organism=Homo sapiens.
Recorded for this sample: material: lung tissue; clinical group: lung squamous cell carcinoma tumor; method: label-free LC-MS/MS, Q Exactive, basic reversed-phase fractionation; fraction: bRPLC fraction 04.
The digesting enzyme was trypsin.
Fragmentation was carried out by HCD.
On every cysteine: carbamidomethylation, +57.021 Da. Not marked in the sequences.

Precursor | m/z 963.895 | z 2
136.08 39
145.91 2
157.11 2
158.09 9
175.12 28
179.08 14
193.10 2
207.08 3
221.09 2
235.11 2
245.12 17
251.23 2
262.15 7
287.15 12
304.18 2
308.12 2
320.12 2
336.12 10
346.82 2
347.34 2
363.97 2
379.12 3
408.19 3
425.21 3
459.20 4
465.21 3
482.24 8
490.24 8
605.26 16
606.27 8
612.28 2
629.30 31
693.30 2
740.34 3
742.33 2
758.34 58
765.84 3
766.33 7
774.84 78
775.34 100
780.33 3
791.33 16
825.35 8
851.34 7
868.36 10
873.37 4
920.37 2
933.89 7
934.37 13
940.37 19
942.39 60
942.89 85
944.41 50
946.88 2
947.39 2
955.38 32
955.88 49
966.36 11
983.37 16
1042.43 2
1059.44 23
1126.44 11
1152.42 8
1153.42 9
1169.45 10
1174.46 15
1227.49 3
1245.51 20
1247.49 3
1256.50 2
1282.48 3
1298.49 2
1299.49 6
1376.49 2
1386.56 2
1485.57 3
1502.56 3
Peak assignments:
| m/z | ion |
|---|---|
| 175.12 | y1 +R |
| 262.15 | y2 +S |
| 425.21 | y3 +Y |
| 482.24 | y4 +G |
| 629.30 | y5 +F |
| 758.34 | y6 +E |
| 873.37 | y7 +D |
| 944.41 | y8 +A |
| 1059.44 | y9 +D |
| 1174.46 | y10 +D |
| 1245.51 | y11 +A |
| 774.84 | y13 2+ +FR |
| 207.08 | b1 +(+43.01)-Y |
| 379.12 | b3 +GD |
| 868.36 | b7 |
| 983.37 | b8 +D |
| 1169.45 | b10 +AD |
| 1298.49 | b11 +E |
| 1502.56 | b13 +FG |
| 157.11 | y1-H2O |
| 158.09 | y1-NH3 |
| 245.12 | y2-NH3 |
| 408.19 | y3-NH3 |
| 465.21 | y4-NH3 |
| 612.28 | y5-NH3 |
| 740.34 | y6-H2O |
| 1227.49 | y11-H2O |
| 765.84 | y13-H2O 2+ |
| 766.33 | y13-NH3 2+ |
| 851.34 | b7-NH3 |
| 966.36 | b8-NH3 |
| 1152.42 | b10-NH3 |
| 1485.57 | b13-NH3 |
| 179.08 | a1 |
| 955.38 | precursor-NH3 2+ |
| 193.10 | internal GY-CO |
| 221.09 | internal GY |
| 304.18 | internal FR |
| 308.12 | internal GYS |
| 320.12 | internal GDF |
| 490.24 | internal DFRA |
| 136.08 | Y immonium |
| 775.34 | y13 2+ iso1 |
| 955.88 | precursor-NH3 2+ iso1 |
| 1153.42 | b10-NH3 iso1 |
Proposed sequence: (+43.01)-YGDFRADDADEFGYSR
Probability: 0.99
Next best: -
Modifications: carbamylation on the N-terminus
Chemical formula: C83H111N23O31
Calculated mass: 1925.7816 Da
Share of listed intensity explained: 69%
Bonds covered: 13 of 15
From protein: Staphylococcal nuclease domain-containing protein 1 (SND1, Q7KZF4)
Position in protein: 895-910
Species: Homo sapiens
Measured neutral mass: 1925.775 Da